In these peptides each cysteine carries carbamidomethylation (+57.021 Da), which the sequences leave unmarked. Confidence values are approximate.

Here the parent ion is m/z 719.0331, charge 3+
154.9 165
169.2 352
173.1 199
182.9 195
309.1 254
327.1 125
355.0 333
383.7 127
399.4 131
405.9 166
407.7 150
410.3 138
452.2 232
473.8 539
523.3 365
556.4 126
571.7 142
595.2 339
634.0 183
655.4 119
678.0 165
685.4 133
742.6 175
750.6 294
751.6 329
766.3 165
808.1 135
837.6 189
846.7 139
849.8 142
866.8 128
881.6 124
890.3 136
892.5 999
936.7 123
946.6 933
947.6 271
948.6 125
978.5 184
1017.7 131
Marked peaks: 750.6 [y6]; 849.8 [y7 +V]; 946.6 [y8 +P]; 473.8 [y8++]; 1017.7 [y9 +A]; 678.0 [y12++ +SHL]; 751.6 [y13++ +F]; 808.1 [y14++ +I]; 892.5 [y16++ +PA]; 595.2 [y16+++]; 742.6 [y13-H2O++]; 452.2 [b5-H2O]; 523.3 [b6-H2O]; 173.1 [a2]; 947.6 [y8 isotope]
Sequence: EAGDPAIFSHLAPVFEAVER
Certainty: 99%
Chemical formula: C98H147N25O30 | Calculated monoisotopic mass: 2154.0746 Da | Error: +1.3 ppm | Share of listed intensity explained: 56% | Backbone bonds with an ion: 8 of 19 | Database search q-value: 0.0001 | Taxon: Methylorubrum extorquens | Measured neutral mass: 2154.077 Da

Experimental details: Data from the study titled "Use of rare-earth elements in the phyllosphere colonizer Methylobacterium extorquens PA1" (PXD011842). Species: Methylorubrum extorquens PA1. Sample details: strain: PA1; material: bacterial cells. enzyme=trypsin. The spectra come from Orbitrap Fusion, and fragmentation was by HCD. Fragment tolerance: 0.5 m/z.